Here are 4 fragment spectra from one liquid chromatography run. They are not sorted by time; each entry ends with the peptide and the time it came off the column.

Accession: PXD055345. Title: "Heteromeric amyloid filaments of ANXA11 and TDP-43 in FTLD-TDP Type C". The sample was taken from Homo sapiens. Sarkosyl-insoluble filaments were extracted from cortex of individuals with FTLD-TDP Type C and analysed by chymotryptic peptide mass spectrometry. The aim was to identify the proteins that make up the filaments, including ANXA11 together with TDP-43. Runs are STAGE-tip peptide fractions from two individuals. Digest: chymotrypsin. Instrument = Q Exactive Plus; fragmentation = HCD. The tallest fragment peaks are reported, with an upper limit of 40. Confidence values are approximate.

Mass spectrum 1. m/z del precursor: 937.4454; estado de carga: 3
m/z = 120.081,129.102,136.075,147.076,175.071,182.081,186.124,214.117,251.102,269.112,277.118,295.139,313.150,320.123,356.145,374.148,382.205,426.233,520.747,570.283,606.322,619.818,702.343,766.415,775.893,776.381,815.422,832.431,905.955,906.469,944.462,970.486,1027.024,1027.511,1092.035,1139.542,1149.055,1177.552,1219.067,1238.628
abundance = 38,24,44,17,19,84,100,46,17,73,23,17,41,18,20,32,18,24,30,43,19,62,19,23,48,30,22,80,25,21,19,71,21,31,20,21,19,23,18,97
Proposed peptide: NVC[Carbamidomethyl]VSKQHSVVPSQIFELEDGTSSY (0.99)
Fragment annotation:
ion	m/z
y1	182.081
y2	269.112
y3	356.145
b2	214.117
b3	374.148
b9++	520.747
b10	1139.542
b10++	570.283
b11	1238.628
b11++	619.818
b14++	775.893
b15++	832.431
b16++	905.955
b17++	970.486
b18++	1027.024
b20++	1149.055
y2-H2O	251.102
a2	186.124
int SS-CO	147.076
int SS	175.071
int FE	277.118
int PSQ-H2O	295.139
int PSQ	313.150
int PSQI	426.233
int PSQIFE	702.343
immonium F	120.081
immonium Y	136.075
RT: 92.2 min

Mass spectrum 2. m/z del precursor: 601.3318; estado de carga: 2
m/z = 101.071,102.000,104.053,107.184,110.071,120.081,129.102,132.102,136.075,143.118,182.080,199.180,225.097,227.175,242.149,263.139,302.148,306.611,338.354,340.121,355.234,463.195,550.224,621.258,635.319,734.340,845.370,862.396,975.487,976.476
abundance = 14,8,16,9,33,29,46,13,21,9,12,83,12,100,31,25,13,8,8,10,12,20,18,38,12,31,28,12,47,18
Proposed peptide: LLLQIASHSGY (0.99)
Fragment annotation:
ion	m/z
y1	182.080
y4	463.195
y5	550.224
y6	621.258
y7	734.340
y8	862.396
y9	975.487
b2	227.175
y8-NH3	845.370
a2	199.180
int SH	225.097
int LQ	242.149
int LLQ	355.234
immonium Q	101.071
immonium H	110.071
immonium Y	136.075
RT: 84.5 min

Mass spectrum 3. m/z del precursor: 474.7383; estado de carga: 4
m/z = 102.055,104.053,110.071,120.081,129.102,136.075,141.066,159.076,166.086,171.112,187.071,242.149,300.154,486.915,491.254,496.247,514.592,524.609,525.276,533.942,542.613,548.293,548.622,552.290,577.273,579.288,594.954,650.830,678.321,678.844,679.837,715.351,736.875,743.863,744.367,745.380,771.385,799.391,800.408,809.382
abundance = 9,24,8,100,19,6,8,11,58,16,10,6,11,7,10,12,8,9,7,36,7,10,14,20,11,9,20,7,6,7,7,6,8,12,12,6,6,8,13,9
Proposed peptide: LGELQKKEEEMRQMF (0.99)
Fragment annotation:
ion	m/z
y1	166.086
y10++	678.321
y14+++	594.954
b2	171.112
b3	300.154
b12+++	491.254
b13++	800.408
b13+++	533.942
int GE-CO	159.076
int GE	187.071
int LQ	242.149
immonium E	102.055
immonium M	104.053
immonium F	120.081
RT: 82.5 min

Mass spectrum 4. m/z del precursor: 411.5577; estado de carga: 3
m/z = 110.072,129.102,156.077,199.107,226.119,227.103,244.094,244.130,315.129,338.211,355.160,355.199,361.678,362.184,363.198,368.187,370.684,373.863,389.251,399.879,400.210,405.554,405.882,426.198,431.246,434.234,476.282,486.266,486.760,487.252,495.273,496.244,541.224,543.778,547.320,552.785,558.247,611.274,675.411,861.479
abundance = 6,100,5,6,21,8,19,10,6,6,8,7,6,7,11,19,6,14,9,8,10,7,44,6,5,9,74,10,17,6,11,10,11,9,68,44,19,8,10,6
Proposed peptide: KDQADKASTRL (0.99)
Fragment annotation:
ion	m/z
y3	389.251
y4	476.282
y5	547.320
y6	675.411
y6++	338.211
y8	861.479
y8++	431.246
y9++	495.273
y10++	552.785
b2	244.130
b5	558.247
y9-H2O++	486.266
y9-NH3++	486.760
y10-H2O++	543.778
b2-H2O	226.119
b2-NH3	227.103
b3-NH3	355.160
b4-NH3	426.198
b5-NH3	541.224
b7-NH3++	370.684
precursor-H2O+++	405.554
precursor-NH3+++	405.882
int DQ	244.094
int DQA	315.129
RT: 13.5 min